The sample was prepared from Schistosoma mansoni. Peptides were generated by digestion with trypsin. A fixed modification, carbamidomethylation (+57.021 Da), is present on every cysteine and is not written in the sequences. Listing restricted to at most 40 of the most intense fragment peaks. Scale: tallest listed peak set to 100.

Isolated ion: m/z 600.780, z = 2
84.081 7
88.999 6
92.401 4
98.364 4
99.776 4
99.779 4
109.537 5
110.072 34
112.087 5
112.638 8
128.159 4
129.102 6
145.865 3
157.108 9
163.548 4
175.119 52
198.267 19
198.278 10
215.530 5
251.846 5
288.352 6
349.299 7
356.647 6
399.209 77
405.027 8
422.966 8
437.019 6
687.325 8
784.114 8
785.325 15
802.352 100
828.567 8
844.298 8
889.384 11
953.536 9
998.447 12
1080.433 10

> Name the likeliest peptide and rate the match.
RQCLEDSHR - 99%

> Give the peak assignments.
ion	m/z
b6	802.352
y3	399.209
y1	175.119
imm H	110.072
b6-NH3	785.325
b7	889.384
y1-H2O	157.108
b5	687.325
imm R-NH3	112.087

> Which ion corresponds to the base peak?
m/z 802.352 is b6: the first 6 residues (RQCLED), charge 1+.

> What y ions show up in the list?
y1 and y3.

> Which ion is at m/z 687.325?
The signal at m/z 687.325 is annotated b5: the first 5 residues (RQCLE), charge 1+.

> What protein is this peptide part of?
Spectrin alpha chain (A0A5K4F8H0), residues 568 to 576.